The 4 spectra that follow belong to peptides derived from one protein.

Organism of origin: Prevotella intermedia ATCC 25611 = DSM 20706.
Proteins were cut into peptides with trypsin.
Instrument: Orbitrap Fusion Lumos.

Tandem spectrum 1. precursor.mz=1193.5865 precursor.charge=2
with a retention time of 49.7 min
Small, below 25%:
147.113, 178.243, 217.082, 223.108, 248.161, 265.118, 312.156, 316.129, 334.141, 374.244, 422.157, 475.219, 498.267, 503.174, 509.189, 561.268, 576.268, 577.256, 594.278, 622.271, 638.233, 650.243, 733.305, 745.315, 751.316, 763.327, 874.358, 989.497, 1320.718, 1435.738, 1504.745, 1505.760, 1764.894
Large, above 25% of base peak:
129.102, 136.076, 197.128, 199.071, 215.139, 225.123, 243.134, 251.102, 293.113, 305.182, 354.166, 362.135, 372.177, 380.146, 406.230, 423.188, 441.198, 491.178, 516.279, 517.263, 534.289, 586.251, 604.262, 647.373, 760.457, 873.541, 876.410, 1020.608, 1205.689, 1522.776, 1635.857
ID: EIESYEISDDGQFILIQTGTK (confidence 99%)
Assigned peaks:
mz,ion
147.11,y1
248.16,y2
305.18,y3
406.23,y4
534.29,y5
647.37,y6
760.46,y7
873.54,y8
1020.61,y9
1205.69,y11
1320.72,y12
1435.74,y13
1522.78,y14
1635.86,y15
1764.89,y16
243.13,b2
372.18,b3
622.27,b5
751.32,b6
129.10,y1-H2O
516.28,y5-H2O
517.26,y5-NH3
1505.76,y14-NH3
225.12,b2-H2O
354.17,b3-H2O
441.20,b4-H2O
604.26,b5-H2O
733.31,b6-H2O
215.14,a2
594.28,a5
199.07,int ES-H2O
217.08,int ES
223.11,int SY-CO
251.10,int SY
265.12,int YE-CO
293.11,int YE
362.14,int ESY-H2O
374.24,int FIL
380.15,int ESY
509.19,int ESYE
136.08,imm(Y)

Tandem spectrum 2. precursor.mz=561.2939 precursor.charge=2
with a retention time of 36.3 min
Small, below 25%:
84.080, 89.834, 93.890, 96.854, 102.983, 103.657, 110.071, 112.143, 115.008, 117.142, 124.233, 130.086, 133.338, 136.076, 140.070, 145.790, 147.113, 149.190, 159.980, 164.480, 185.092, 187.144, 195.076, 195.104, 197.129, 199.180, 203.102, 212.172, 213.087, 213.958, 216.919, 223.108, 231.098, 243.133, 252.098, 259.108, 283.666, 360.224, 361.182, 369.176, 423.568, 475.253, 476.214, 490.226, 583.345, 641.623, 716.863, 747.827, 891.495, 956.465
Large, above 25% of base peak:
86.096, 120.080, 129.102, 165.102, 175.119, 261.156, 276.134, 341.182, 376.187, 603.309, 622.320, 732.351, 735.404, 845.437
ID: ETGVLFDVNK (confidence 99%)
Assigned peaks:
mz,ion
147.11,y1
261.16,y2
360.22,y3
475.25,y4
622.32,y5
735.40,y6
891.50,y8
231.10,b2
129.10,y1-H2O
130.09,y1-NH3
213.09,b2-H2O
369.18,b4-H2O
203.10,a2
376.19,int LFD
476.21,int FDVN
84.08,imm(K-NH3)
86.10,imm(L/I)
120.08,imm(F)
Probably mixed in: FQIEIEGER, 2+, precursor 560.78. Ions: y1 175.12, b2 276.13, y3 361.18, y4 490.23, y5 603.31, y6 732.35, y7 845.44

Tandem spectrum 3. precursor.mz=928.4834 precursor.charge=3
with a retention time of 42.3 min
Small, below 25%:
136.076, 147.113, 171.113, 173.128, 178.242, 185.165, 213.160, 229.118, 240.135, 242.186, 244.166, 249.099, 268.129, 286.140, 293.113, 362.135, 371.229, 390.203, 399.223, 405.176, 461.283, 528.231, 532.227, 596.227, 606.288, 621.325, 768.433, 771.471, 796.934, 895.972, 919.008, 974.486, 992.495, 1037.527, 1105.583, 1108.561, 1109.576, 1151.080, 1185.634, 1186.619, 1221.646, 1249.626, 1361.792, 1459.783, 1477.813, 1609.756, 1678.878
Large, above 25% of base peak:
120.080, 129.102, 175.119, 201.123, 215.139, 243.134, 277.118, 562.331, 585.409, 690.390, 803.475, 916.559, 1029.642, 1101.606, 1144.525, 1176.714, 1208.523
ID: LKEIESYEISDDGQFILIQTGTKR (confidence 99%)
Assigned peaks:
mz,ion
175.12,y1
461.28,y4
562.33,y5
690.39,y6
803.48,y7
916.56,y8
1029.64,y9
1176.71,y10
1361.79,y12
1678.88,y15
242.19,b2
371.23,b3
992.50,b8
1105.58,b9
1459.78,y13-NH3
974.49,b8-H2O
173.13,int IS-CO
201.12,int IS
215.14,int EI-CO
243.13,int EI
293.11,int YE
120.08,imm(F)
136.08,imm(Y)

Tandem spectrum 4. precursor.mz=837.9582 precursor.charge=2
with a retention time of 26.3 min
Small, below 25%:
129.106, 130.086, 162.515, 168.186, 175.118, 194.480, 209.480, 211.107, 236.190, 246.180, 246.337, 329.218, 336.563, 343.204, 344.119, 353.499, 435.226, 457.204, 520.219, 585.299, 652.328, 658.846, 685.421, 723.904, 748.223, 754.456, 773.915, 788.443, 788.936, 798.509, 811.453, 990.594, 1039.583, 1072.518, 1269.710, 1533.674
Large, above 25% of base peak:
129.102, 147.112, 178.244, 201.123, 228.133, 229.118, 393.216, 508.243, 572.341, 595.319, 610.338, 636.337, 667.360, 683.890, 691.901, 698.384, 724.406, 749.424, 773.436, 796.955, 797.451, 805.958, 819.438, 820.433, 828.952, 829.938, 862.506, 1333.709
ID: EVLNNDKLIKDM[+15.9949]VK (confidence 99%)
Assigned peaks:
mz,ion
147.11,y1
246.18,y2
393.22,y3
508.24,y4
636.34,y5
749.42,y6
862.51,y7
990.59,y8
610.34,y10++
1333.71,y11
667.36,y11++
723.90,y12++
773.44,y13++
229.12,b2
1039.58,b9
129.10,y1-H2O
130.09,y1-NH3
329.22,y3-CH4SO
572.34,y5-CH4SO
685.42,y6-CH4SO
798.51,y7-CH4SO
1269.71,y11-CH4SO
658.85,y11-NH3++
691.90,y12-CH4SO++
211.11,b2-H2O
201.12,a2
805.96,parent-CH4SO++
828.95,parent-H2O++
228.13,int LN
344.12,int NND
457.20,int LNND
724.41,y12++ isotope

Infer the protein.
Dipeptidyl peptidase IV (dpp-IV, Q6L872).

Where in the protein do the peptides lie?
ETGVLFDVNK (71-80), LKEIESYEISDDGQFILIQTGTKR (86-109), EIESYEISDDGQFILIQTGTK (88-108), EVLNNDKLIKDMVK (457-470).

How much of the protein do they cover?
Covered residues: 48/731 (7%).